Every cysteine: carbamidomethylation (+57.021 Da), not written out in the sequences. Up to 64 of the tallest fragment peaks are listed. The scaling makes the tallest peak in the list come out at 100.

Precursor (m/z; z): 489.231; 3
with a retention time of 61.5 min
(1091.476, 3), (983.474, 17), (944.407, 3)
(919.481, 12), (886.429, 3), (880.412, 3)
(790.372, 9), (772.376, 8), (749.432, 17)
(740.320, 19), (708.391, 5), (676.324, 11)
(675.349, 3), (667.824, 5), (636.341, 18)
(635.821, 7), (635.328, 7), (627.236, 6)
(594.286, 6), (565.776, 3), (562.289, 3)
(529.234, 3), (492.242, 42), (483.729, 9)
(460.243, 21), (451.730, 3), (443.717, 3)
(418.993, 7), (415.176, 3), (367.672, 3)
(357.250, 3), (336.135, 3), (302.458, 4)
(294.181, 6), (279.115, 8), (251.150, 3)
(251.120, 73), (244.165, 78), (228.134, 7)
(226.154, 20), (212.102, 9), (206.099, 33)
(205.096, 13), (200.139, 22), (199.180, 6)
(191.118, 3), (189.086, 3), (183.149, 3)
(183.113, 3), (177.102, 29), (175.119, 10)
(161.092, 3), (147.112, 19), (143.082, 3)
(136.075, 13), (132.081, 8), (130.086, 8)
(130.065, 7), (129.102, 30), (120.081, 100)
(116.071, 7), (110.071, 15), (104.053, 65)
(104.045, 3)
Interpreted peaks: imm F = 120.081; y2+ = 244.165; a2+ = 251.120; imm M = 104.053; y8++ = 492.242; y1-H2O+ = 129.102; internal FG-CO = 177.102; y8-CH4SO++ = 460.243; y2-H2O+ = 226.154; y1+ = 147.112; internal PNHMM(+15.99)L = 740.320; y8+ = 983.474; imm H = 110.071; internal FG = 205.096; y8-CH4SO+ = 919.481; y8-NH3++ = 483.729; internal PN = 212.102; y1-NH3+ = 130.086; y6+ = 772.376; b2+ = 279.115; y5+ = 635.328; y11-CH4SO++ = 635.821; internal PNHMM(+15.99) = 627.236; y10++ = 594.286; y11++ = 667.824; b3+ = 336.135; y3+ = 357.250; y7+ = 886.429; y9++ = 565.776; y10-CH4SO++ = 562.289; y7++ = 443.717
Best candidate: MFGFPNHMM(+15.99)LPK
Reliability: weak, 50%
Other candidates: MFGFPNHM(+15.99)MLPK (weak, 50%)
The fragments leave the site open.
Measured neutral mass: 1464.671 Da

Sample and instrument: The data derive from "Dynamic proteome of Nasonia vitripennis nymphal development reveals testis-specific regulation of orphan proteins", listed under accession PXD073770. Sample organism: Nasonia vitripennis. The proteins had been digested by trypsin. The instrument used was Q Exactive HF.